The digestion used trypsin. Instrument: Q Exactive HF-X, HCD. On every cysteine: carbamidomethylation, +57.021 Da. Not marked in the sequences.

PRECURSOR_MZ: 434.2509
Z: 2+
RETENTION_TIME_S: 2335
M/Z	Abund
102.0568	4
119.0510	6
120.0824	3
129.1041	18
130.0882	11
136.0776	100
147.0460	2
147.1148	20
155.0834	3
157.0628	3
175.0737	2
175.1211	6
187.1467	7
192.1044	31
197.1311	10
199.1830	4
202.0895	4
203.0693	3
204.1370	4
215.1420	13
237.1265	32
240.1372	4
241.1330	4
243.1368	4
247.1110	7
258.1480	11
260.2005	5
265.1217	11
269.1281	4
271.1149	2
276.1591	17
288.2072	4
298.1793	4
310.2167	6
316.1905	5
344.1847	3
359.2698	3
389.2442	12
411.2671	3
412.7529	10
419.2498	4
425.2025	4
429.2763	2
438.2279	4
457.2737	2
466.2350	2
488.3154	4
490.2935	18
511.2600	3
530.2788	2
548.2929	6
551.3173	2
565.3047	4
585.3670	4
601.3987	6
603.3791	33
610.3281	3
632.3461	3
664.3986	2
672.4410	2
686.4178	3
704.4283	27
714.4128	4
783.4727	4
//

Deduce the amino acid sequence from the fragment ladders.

For precursor m/z 434.2509 and charge 2+: neutral mass 866.487 Da.

Reading the y ions from the C-terminus, with water plus a proton (19.018) as the start:
y1 147.1148: +128.0970 = K
y2 276.1591: +129.0443 = E
y3 389.2442: +113.0851 = L/I
y4 490.2935: +101.0493 = T
y5 603.3791: +113.0856 = L/I
y6 704.4283: +101.0492 = T
The last y ion falls 163.07 short of MH+, which corresponds to Y

The peptide that matches is YTLTIEK, with a calculated mass of 866.475 Da. The masses do not tell L from I, so that choice is not read from the ladders.

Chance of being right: 99%
What each peak is:
* 102.0568 = imm E
* 129.1041 = y1-H2O
* 130.0882 = y1-NH3
* 136.0776 = imm Y
* 147.1148 = y1
* 187.1467 = int TL-CO
* 197.1311 = int TL-H2O
* 215.1420 = int TL
* 237.1265 = a2
* 243.1368 = int IE
* 247.1110 = b2-H2O
* 258.1480 = y2-H2O
* 265.1217 = b2
* 276.1591 = y2
* 298.1793 = int TLT-H2O
* 316.1905 = int TLT
* 344.1847 = int TIE
* 389.2442 = y3
* 429.2763 = int TLTI
* 457.2737 = int LTIE
* 490.2935 = y4
* 585.3670 = y5-H2O
* 603.3791 = y5
* 686.4178 = y6-H2O
* 704.4283 = y6